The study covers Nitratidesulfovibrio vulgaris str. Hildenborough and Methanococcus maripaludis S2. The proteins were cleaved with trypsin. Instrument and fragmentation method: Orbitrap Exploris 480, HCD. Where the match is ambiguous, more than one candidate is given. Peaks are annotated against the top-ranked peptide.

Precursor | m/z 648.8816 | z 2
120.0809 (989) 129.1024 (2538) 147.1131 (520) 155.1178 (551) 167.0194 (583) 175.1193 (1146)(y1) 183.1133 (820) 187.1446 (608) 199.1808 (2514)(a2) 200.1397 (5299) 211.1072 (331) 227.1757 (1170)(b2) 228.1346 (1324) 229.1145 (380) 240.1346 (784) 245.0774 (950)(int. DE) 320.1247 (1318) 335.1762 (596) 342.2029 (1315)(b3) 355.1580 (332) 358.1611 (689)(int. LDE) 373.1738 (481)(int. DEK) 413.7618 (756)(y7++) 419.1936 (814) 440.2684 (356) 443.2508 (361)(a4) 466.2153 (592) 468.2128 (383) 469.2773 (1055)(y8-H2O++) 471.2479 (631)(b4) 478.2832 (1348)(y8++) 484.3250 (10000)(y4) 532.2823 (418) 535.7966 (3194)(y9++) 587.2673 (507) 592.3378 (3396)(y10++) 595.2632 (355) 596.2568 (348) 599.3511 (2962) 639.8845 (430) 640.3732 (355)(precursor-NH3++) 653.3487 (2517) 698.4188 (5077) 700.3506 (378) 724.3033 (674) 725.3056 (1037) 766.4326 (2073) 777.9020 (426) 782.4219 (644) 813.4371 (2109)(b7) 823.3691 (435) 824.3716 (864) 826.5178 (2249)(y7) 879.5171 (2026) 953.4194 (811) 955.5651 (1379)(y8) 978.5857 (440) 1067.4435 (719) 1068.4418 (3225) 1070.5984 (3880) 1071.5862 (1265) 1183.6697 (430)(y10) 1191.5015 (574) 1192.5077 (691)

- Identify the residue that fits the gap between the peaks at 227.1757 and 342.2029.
  The gap is 115.0272, which matches aspartate (D), residue mass 115.0269.

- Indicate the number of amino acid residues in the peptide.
  A total of 11 residues.

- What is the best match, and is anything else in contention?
  ILDEKVDPVIR
Estimated confidence: high
Other possibilities: none close

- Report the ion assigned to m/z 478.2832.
  For m/z 478.2832, the assignment is y8++: the last 8 residues (EKVDPVIR), charge 2+.

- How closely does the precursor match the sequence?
  Error in ppm: +2.9 (calculated m/z 648.8797).

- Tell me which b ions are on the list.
  b2, b3, b4 and b7.

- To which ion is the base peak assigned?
  At m/z 484.3250: y4, corresponding to the last 4 residues (PVIR), charge 1+.